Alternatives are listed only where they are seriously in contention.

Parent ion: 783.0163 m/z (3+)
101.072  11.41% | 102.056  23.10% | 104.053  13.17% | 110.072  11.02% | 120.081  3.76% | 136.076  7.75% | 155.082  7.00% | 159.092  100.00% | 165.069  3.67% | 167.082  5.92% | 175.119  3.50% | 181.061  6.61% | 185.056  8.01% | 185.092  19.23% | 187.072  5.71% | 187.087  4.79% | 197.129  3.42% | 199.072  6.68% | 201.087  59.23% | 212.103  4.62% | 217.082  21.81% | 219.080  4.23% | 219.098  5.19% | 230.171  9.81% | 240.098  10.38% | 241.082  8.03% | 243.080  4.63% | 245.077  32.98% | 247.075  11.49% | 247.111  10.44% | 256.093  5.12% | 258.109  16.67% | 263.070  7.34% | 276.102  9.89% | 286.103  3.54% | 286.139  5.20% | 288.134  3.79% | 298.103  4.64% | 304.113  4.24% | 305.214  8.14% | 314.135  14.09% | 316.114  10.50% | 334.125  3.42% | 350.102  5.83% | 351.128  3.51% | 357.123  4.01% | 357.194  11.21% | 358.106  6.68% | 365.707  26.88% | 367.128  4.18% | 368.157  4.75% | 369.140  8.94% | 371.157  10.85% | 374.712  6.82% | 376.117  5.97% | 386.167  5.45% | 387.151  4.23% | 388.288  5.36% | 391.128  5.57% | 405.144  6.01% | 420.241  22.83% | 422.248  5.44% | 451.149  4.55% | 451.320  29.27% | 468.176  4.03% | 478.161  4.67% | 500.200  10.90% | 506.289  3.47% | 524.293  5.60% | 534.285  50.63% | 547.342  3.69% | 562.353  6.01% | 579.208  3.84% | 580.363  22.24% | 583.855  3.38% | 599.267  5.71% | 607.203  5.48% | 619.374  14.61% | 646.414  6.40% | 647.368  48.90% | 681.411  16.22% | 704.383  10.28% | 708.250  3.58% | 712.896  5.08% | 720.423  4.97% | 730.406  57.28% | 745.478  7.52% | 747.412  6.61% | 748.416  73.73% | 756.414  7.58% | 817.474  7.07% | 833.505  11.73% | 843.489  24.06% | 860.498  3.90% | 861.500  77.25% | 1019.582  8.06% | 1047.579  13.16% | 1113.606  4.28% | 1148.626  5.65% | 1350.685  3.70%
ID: [TMTpro]-DNLTLWTSDM[Oxidation]QEQMDEA
Certainty: fair, 65%
Close rivals: [TMTpro]-DNLTLWTSDMQEQM[Oxidation]DEA (speculative, 35%)
These differ only in where the modification sits.
Annotated peaks (top candidate):
159.092: imm(W)
861.500: b5
748.416: b4
201.087: y2-H2O
730.406: b4-H2O
534.285: b2
647.368: b3
245.077: internal DE
843.489: b5-H2O
102.056: imm(E)
420.241: b1
217.082: internal DE-CO
258.109: internal QE
619.374: a3
104.053: imm(M)
1047.579: b6
833.505: a5
247.075: internal MD
101.072: imm(Q)
316.114: y3-H2O
240.098: internal QE-H2O
276.102: internal M[Oxidation]Q
305.214: intact tag
1019.582: a6
263.070: internal DM[Oxidation]
358.106: internal MDE-H2O
405.144: internal M[Oxidation]QE
376.117: internal MDE
350.102: internal SDM[Oxidation]
1148.626: b7
391.128: internal DM[Oxidation]Q
386.167: internal QEQ
219.098: y2
720.423: a4
368.157: internal QEQ-H2O
478.161: internal SDM[Oxidation]Q
451.149: internal TSDM[Oxidation]
304.113: internal TSD
219.080: internal MD-CO
288.134: internal WT
1350.685: b9
286.103: internal TSD-H2O
506.289: a2
334.125: y3

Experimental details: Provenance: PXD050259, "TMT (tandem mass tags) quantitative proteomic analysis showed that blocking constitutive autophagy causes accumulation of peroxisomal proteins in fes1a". Derived from Arabidopsis thaliana. The sample: material: seedlings; medium: MS solid medium. The proteins had been digested by trypsin. MS2 spectra: HCD, acquired on Q Exactive HF.